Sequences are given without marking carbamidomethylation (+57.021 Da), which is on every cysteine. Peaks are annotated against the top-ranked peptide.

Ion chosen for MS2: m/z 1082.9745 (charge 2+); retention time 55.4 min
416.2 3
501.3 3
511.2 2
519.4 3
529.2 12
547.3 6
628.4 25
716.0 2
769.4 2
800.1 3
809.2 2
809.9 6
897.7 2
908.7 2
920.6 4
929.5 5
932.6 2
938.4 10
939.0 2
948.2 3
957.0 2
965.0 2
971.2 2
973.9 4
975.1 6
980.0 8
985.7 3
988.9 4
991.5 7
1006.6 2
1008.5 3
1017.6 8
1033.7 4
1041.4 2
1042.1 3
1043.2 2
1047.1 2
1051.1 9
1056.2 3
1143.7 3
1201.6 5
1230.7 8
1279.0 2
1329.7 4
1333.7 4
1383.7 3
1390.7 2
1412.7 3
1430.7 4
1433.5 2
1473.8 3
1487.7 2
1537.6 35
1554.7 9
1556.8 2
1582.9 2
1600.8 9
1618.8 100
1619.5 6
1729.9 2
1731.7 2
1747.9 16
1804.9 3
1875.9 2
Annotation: {"628.4": "y7", "1006.6": "y11", "1143.7": "y12", "1230.7": "y13", "1618.8": "y16", "809.9": "y16^2", "1731.7": "y17", "547.3": "b5", "1333.7": "b12", "1390.7": "b13", "1537.6": "b14", "1747.9": "b16", "1804.9": "b17", "1875.9": "b18", "938.4": "b18^2", "1017.6": "b20^2", "1600.8": "y16-H2O", "416.2": "b4-H2O", "529.2": "b5-H2O", "1729.9": "b16-H2O", "980.0": "b19-H2O^2", "519.4": "a5"}
Peptide matches:
1. SMQSIPCMSHSSGM(ox)PLGATGL, 99%
Formula: C87H145N25O31S4
Calculated monoisotopic mass: 2163.9421 Da
Precursor mass error: -3.5 ppm
Precursor neutral mass: 2163.934 Da

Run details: The study's record names Mus musculus and Rattus norvegicus. Experimental condition: method: Orbitrap Elite, nanoLC-MS/MS, CID top-10, positive; genotype: wild type; treatment: affinity purification with anti-GluA1-4 antibody mix. The protease here was trypsin. Fragmentation | CID. Fragment m/z values are accurate only to about 0.5.